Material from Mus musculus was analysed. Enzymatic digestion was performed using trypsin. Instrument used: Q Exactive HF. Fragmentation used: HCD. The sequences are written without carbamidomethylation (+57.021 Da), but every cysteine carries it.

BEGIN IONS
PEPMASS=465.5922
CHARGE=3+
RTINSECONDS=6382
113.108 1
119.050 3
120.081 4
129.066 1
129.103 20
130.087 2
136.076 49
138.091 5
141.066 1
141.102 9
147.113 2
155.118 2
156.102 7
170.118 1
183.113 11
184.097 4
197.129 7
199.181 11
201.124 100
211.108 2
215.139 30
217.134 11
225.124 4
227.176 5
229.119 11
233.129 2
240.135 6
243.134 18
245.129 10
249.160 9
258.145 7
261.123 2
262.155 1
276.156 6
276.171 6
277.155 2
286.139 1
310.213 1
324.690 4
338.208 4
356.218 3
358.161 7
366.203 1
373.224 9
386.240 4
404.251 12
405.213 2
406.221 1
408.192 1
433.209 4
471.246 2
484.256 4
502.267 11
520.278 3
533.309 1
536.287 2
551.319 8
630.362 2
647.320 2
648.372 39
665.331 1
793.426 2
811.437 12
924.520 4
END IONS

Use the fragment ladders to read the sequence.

The precursor sits at m/z 465.5922 with charge 3+, so the neutral mass is 1393.755 Da.

y ladder from the C-terminus, baseline water + proton = 19.018:
y1 147.113: +128.095 = K
y2 276.156: +129.043 = E
y3 404.251: +128.095 = K
y4 551.319: +147.068 = F
y5 648.372: +97.053 = P
y6 811.437: +163.065 = Y
y7 924.520: +113.083 = L/I
MH+ - last y ion: 470.24 = an open gap

b series, N-terminal end first, starting from the mass of a proton (1.007):
b2 229.119: +228.112 = tentatively D + L/I, or E + V, or M + P, order unknown
b3 358.161: +129.042 = E
b4 471.246: +113.085 = L/I

Partial sequence: <228.112>ELLYPFKEK. L stands for leucine or isoleucine, which have the same mass.

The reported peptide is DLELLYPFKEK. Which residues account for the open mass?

DL weighs 228.111, for the gap of 228.112.
The peptide's calculated mass is 1393.749 Da.

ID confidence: almost certain
Ions assigned: {"y1": 147.113, "y2": 276.156, "y3": 404.251, "y4": 551.319, "y5": 648.372, "y5^2": 324.690, "y6": 811.437, "y6^2": 406.221, "y7": 924.520, "b2": 229.119, "b3": 358.161, "b4": 471.246, "y1-H2O": 129.103, "y1-NH3": 130.087, "y2-H2O": 258.145, "y3-H2O": 386.240, "y4-H2O": 533.309, "y5-H2O": 630.362, "y6-H2O": 793.426, "b2-H2O": 211.108, "a2": 201.124, "int LL-CO": 199.181, "int LE-CO": 215.139, "int PF-CO": 217.134, "int LE-H2O": 225.124, "int LL": 227.176, "int YP-CO": 233.129, "int LE": 243.134, "int PF": 245.129, "int LY-CO": 249.160, "int YP": 261.123, "int FK": 276.171, "int LY": 277.155, "int LEL-H2O": 338.208, "int LEL": 356.218, "int PFK": 373.224, "int FKE": 405.213, "int YPF": 408.192, "int PFKE": 502.267, "int YPFK": 536.287, "imm F": 120.081, "imm Y": 136.076}